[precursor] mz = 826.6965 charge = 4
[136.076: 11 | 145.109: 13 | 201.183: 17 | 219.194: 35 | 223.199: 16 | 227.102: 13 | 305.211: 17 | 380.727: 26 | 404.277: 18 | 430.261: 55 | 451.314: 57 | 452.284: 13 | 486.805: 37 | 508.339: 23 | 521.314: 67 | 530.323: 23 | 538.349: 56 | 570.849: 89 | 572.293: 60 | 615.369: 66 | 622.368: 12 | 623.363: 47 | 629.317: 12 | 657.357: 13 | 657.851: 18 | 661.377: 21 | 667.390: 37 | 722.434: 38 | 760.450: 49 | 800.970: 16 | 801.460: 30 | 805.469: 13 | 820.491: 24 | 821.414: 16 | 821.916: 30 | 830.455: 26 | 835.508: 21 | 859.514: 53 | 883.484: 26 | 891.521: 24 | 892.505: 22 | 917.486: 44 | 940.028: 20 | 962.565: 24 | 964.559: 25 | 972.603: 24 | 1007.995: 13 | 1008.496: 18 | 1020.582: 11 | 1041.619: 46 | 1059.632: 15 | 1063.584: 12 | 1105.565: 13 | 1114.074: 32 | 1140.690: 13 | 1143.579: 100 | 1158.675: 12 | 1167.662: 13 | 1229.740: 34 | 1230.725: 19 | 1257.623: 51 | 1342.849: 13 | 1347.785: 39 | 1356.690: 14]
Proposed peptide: [iTRAQ8plex]-VEQVVLSVALSNGAEFVNPESYQ[Deamidated]SK[iTRAQ8plex], firm
Modified residues: an iTRAQ 8-plex tag on the N-terminus, deamidation on Q23 and an iTRAQ 8-plex tag on K25
Calculated monoisotopic mass: 3302.7496 Da
Precursor mass error: +2.2 ppm
Cleavages seen: 15 of 24
Protein match: Uncharacterized protein (PTTT1_LOCUS39119, A0A8J9X569)
Protein's organism: Phaeodactylum tricornutum
Precursor neutral mass: 3302.757 Da
Order taken from the database: E2-Q3, V8-A9, L10-F16, P19-E20
Annotated peaks:
[136.076: 11 = immonium Y | 145.109: 13 = ? | 201.183: 17 = ? | 219.194: 35 = ? | 223.199: 16 = ? | 227.102: 13 = internal PE | 305.211: 17 = whole tag | 380.727: 26 = ? | 404.277: 18 = b1 | 430.261: 55 = ? | 451.314: 57 = y1 | 452.284: 13 = ? | 486.805: 37 = ? | 508.339: 23 = ? | 521.314: 67 = ? | 530.323: 23 = ? | 538.349: 56 = y2 | 570.849: 89 = ? | 572.293: 60 = y7^2 | 615.369: 66 = ? | 622.368: 12 = ? | 623.363: 47 = ? | 629.317: 12 = y8^2 | 657.357: 13 = ? | 657.851: 18 = ? | 661.377: 21 = b3 | 667.390: 37 = y3 | 722.434: 38 = ? | 760.450: 49 = b4 | 800.970: 16 = ? | 801.460: 30 = ? | 805.469: 13 = ? | 820.491: 24 = ? | 821.414: 16 = ? | 821.916: 30 = ? | 830.455: 26 = y4 | 835.508: 21 = ? | 859.514: 53 = b5 | 883.484: 26 = ? | 891.521: 24 = ? | 892.505: 22 = ? | 917.486: 44 = y5 | 940.028: 20 = ? | 962.565: 24 = ? | 964.559: 25 = ? | 972.603: 24 = b6 | 1007.995: 13 = ? | 1008.496: 18 = ? | 1020.582: 11 = ? | 1041.619: 46 = b7-H2O | 1059.632: 15 = b7 | 1063.584: 12 = ? | 1105.565: 13 = ? | 1114.074: 32 = ? | 1140.690: 13 = b8-H2O | 1143.579: 100 = y7 | 1158.675: 12 = ? | 1167.662: 13 = ? | 1229.740: 34 = b9 | 1230.725: 19 = ? | 1257.623: 51 = y8 | 1342.849: 13 = ? | 1347.785: 39 = ? | 1356.690: 14 = y9]

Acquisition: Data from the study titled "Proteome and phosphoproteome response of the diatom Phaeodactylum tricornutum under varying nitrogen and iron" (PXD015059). The sample was sourced from Phaeodactylum tricornutum. Experimental condition: material: cells. Digestion protease: trypsin. The data come from LTQ Orbitrap Velos.